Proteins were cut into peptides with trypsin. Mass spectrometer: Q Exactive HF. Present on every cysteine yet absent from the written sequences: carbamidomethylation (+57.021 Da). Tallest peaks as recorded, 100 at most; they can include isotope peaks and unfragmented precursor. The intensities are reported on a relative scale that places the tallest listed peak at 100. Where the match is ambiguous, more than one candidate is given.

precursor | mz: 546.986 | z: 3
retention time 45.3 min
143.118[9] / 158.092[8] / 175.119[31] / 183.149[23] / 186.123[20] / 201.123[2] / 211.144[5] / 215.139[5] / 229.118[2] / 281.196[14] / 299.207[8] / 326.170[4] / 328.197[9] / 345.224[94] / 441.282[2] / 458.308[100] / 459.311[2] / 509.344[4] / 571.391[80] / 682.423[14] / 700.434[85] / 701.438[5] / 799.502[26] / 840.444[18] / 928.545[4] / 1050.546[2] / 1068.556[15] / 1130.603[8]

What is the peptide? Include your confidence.
1) GKLPIN[+0.9840]SEVEILGIR	fairly confident

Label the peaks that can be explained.
158.092 (y1-NH3+) | 175.119 (y1+) | 183.149 (internal-LP-CO) | 186.123 (b2+) | 201.123 (internal-IN[+0.9840]-CO) | 211.144 (internal-LP) | 229.118 (internal-IN[+0.9840]) | 281.196 (b3-H2O+) | 299.207 (b3+) | 326.170 (internal-PIN[+0.9840]) | 328.197 (y3-NH3+) | 345.224 (y3+) | 441.282 (y4-NH3+) | 458.308 (y4+) | 459.311 (y4+ 13C) | 509.344 (b5+) | 571.391 (y5+) | 682.423 (y6-H2O+) | 700.434 (y6+) | 701.438 (y6+ 13C) | 799.502 (y7+) | 840.444 (b8+) | 928.545 (y8+) | 1050.546 (b10-H2O+) | 1068.556 (b10+) | 1130.603 (y10+)

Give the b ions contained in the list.
b2, b3, b5, b8 and b10.

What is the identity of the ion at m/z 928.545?
You are looking at y8+ at m/z 928.545, which corresponds to the last 8 residues (EVEILGIR), charge 1+.